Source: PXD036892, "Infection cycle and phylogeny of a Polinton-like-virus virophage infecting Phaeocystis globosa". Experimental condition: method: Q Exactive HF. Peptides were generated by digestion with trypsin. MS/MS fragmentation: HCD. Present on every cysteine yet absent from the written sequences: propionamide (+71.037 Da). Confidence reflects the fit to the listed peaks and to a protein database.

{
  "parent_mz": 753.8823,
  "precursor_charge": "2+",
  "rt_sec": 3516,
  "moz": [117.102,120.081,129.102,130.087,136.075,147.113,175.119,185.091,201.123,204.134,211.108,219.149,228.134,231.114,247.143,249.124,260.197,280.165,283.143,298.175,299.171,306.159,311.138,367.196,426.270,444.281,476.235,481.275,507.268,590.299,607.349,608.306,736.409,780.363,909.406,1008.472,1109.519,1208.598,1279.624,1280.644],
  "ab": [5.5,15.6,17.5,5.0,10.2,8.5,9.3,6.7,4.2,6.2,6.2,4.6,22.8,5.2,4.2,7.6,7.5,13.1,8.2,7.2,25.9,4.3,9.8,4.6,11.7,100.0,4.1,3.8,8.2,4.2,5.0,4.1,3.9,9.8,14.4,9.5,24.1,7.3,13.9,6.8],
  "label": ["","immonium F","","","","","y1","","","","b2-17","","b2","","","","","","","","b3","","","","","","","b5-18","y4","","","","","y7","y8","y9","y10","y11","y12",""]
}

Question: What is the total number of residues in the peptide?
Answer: 14 amino acid residues.

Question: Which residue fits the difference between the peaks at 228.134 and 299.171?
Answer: The observed gap, 71.037, agrees with the residue mass of alanine (A), 71.037.

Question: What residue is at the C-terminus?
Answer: Arginine, R.

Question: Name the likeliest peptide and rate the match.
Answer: {"VQAVTVEGTDFANR": "99%"}